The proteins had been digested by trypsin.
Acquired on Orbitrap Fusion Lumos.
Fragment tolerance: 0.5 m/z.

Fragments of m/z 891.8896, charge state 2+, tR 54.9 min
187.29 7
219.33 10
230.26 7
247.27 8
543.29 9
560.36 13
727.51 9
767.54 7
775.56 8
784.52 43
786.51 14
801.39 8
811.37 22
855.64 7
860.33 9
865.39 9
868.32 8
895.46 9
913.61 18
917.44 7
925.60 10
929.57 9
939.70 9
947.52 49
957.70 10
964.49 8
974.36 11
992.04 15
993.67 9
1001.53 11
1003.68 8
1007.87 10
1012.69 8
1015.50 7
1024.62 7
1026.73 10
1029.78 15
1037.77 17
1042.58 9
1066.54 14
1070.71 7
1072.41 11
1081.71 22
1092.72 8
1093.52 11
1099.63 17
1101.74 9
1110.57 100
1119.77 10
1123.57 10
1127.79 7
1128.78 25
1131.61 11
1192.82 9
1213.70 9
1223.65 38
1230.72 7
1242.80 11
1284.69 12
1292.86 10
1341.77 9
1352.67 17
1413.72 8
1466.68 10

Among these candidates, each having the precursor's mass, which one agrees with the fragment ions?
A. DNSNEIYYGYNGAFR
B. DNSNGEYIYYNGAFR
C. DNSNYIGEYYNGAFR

Result: A, DNSNEIYYGYNGAFR. Tally of matched b and y ions: 9 for A, 5 for B and 4 for C.

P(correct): 0.99
Matched peaks: 1110.57 y9, 947.52 y8, 784.52 y7, 1223.65 y10, 1352.67 y11, 560.36 b5, 1093.52 y9-NH3, 1466.68 y12, 727.51 y6, 543.29 b5-NH3, 230.26 b2, 767.54 y7-NH3